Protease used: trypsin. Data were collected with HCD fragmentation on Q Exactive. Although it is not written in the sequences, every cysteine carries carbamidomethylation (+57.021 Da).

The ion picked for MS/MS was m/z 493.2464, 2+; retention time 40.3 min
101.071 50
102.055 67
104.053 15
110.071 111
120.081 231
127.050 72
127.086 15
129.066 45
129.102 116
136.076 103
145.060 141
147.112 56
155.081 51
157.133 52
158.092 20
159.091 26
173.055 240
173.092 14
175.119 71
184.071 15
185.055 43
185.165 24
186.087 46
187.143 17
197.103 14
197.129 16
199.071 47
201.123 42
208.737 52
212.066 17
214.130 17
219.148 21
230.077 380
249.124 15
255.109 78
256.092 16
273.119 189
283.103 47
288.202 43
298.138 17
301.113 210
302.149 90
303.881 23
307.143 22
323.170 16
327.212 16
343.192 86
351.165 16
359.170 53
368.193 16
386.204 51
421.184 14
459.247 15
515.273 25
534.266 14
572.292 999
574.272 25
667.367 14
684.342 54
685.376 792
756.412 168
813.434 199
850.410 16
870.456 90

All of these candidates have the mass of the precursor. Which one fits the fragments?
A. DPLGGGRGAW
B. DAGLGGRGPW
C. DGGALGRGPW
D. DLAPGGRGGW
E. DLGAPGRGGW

C: DGGALGRGPW.

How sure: very strong
Ion assignments: 572.292: y5, 685.376: y6, 230.077: b3, 173.055: b2, 301.113: b4, 813.434: y8, 273.119: a4, 756.412: y7, 145.060: a2, 870.456: y9, 302.149: y2, 343.192: y6^2, 684.342: b8, 359.170: y3, 155.081: int(GP), 101.071: int(GA-CO), 283.103: b4-H2O, 186.087: int(GGA), 129.066: int(GA), 159.091: W immonium, 515.273: y4, 212.066: b3-H2O, 214.130: int(GR), 327.212: int(LGR), 127.086: int(GP-CO)